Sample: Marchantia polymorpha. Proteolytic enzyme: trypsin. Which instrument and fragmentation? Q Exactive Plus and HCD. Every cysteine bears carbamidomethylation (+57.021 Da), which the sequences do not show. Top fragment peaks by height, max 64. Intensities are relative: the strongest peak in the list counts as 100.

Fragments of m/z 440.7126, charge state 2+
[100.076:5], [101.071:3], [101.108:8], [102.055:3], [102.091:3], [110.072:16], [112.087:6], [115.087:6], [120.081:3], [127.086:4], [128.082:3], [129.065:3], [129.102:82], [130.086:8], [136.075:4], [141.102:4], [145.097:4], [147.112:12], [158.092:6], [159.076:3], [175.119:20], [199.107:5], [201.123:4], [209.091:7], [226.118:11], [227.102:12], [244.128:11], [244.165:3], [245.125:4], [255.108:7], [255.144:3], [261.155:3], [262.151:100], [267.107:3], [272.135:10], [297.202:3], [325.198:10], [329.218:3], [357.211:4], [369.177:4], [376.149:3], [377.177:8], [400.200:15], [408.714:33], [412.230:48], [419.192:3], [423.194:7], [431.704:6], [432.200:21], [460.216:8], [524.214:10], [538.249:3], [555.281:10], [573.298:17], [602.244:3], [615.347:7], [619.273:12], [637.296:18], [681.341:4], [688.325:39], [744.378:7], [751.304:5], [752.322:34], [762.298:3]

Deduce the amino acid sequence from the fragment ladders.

With a charge of 2+, the precursor at m/z 440.7126 amounts to 879.411 Da as a neutral molecule.

y ladder, starting at 19.018 for water plus a proton, read from the C-terminus:
y1 175.119: +156.101 = R
y2 262.151: +87.032 = S
y3 377.177: +115.026 = D
y4 524.214: +147.037 = M(+15.99)
y5 637.296: +113.082 = L/I
y6 752.322: +115.026 = D
Last y ion to MH+: 128.10 = K

From the N-terminus, the b series, with one proton (1.007) as its origin:
b2 244.128: +243.121 = a gap that could be D + K, or G + W, or R + S
b3 357.211: +113.083 = L/I
b5 619.273: +262.062 = a gap that could be D + M(+15.99), or M + M
Remaining mass between the last b ion and MH+ - H2O: 243.13 = a gap that could be D + K, or R + S

The matched peptide reads KDIM[Oxidation]DSR and has a calculated mass of 879.412 Da. Caveat: nothing in these steps tells L from I.

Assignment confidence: near certain
Identified fragments:
* 101.108 = a1
* 112.087 = imm. R-17
* 158.092 = y1-17
* 175.119 = y1
* 226.118 = b2-18
* 227.102 = b2-17
* 244.128 = b2
* 245.125 = y2-17
* 262.151 = y2
* 329.218 = a3
* 357.211 = b3
* 377.177 = y3
* 408.714 = precursor-64^2
* 431.704 = precursor-18^2
* 432.200 = precursor-17^2
* 460.216 = y4-64
* 524.214 = y4
* 573.298 = y5-64
* 602.244 = b5-17
* 619.273 = b5
* 637.296 = y5
* 688.325 = y6-64
* 752.322 = y6